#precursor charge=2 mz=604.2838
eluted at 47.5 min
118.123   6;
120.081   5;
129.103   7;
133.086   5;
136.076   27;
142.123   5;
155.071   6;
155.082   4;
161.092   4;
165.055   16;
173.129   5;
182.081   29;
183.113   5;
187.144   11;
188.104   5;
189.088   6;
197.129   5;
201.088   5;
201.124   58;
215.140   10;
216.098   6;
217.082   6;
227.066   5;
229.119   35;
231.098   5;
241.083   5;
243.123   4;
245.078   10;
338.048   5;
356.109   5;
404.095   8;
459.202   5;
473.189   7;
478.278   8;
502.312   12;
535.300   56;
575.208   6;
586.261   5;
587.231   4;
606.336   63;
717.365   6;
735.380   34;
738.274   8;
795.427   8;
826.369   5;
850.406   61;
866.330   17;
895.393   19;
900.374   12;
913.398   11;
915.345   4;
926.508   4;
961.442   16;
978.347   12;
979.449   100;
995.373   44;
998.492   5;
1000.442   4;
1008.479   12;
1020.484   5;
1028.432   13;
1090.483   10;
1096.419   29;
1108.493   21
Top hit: VEEDEAGGRFV
P(correct): 0.99
Lower-ranked matches: n/a
Mods: none
Precursor error: +1.1 ppm
Matched intensity: 53%
Source protein: Ubiquitin recognition factor in ER-associated degradation protein 1 (UFD1, Q92890)
Protein positions: 281-291
Order not fixed by the main ion series: G8-F10
Explained peaks: immonium F = 120.081, internal EA = 201.088, a2 = 201.124, internal ED-CO = 217.082, internal ED-H2O = 227.066, b2 = 229.119, internal ED = 245.078, b4 = 473.189, y4 = 478.278, y5 = 535.300, y6 = 606.336, y7-H2O = 717.365, y7 = 735.380, y8 = 850.406, y9-H2O = 961.442, y9 = 979.449, b10 = 1090.483, y10 = 1108.493

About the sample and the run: Taxonomy: Homo sapiens. Experimental condition: material: primary tumor tissue (large intestine); clinical group: mucinous adenocarcinoma; extract: HLA class I peptides (W6/32 immunoprecipitation). Undigested sample; no protease applied. MS instrument: Orbitrap Ascend.